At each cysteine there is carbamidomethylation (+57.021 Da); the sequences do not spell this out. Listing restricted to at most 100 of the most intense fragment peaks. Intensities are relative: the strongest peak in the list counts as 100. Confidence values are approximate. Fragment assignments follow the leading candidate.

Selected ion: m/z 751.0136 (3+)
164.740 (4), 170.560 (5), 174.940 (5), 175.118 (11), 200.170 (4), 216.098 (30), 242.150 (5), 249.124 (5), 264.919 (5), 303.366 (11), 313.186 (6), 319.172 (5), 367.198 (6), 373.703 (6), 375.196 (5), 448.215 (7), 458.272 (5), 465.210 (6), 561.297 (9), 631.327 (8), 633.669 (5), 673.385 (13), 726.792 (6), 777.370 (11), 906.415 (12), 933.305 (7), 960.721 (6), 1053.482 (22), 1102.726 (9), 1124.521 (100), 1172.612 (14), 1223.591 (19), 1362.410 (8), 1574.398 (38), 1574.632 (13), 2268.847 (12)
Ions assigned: 175.118 (y(1)), 319.172 (y(3)), 448.215 (y(4)), 561.297 (y(5)), 777.370 (y(7)), 906.415 (y(8)), 1053.482 (y(9)), 1124.521 (y(10)), 1223.591 (y(11)), 216.098 (b(2)), 465.210 (int. PTEH)
Best match: TNYNAPTEHVAFETDIEGSR [secure]
Monoisotopic mass: 2250.0189 Da
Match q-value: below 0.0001

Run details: The sample is from Schistosoma mansoni. The sample: material: esophageal fragment of adult worm; time: adult, 45 days after mouse infection. Proteins were digested with trypsin. Acquisition instrument: Q Exactive HF.